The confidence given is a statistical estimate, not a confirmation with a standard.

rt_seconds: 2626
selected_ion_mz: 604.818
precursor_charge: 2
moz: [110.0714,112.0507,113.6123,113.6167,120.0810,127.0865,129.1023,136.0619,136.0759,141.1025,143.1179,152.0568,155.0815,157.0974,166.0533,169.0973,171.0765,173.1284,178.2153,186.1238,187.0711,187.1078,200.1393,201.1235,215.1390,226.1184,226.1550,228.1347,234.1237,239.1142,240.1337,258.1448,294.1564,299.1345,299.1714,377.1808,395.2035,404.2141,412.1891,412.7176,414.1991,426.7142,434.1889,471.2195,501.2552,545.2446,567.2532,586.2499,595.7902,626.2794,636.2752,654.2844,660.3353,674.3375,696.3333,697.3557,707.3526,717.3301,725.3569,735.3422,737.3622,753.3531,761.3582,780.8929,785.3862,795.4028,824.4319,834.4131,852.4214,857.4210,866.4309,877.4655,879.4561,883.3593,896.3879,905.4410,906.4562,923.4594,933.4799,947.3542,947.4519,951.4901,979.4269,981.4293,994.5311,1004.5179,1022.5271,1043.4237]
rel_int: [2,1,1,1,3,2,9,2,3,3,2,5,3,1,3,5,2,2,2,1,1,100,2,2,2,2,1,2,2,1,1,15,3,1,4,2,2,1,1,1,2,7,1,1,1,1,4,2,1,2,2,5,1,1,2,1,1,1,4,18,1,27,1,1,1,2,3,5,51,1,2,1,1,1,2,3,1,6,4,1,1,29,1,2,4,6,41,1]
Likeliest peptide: GVHTGDSVVVAPA
Certainty: 99%
Mods: none; Chemical formula: C52H85N15O18; Theoretical neutral mass: 1207.6197 Da; Species: Homo sapiens; Measured neutral mass: 1207.621 Da; Stretches of unproven order: G1-V2, G5-D6, P12-A13
Annotated peaks:
Imm-H	110.0714
a2	129.1023
b2	157.0974
y2-H2O	169.0973
y2	187.1078
HT internal	239.1142
y3-H2O	240.1337
y3	258.1448
b3	294.1564
b8 2+	377.1808
b4	395.2035
b9 2+	426.7142
b6	567.2532
b7-H2O	636.2752
b7	654.2844
a8	725.3569
b8-H2O	735.3422
b8	753.3531
a9	824.4319
b9-H2O	834.4131
b9	852.4214
b10-H2O	933.4799
b10	951.4901
a11	994.5311
b11-H2O	1004.5179
b11	1022.5271

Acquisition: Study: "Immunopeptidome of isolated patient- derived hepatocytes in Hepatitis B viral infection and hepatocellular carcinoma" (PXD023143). Species: Homo sapiens. Experimental condition: extract: HLA-I bound peptides (immunoprecipitation). The peptides were analyzed without enzymatic digestion. Instrument: Orbitrap Fusion Lumos (fragmentation by HCD).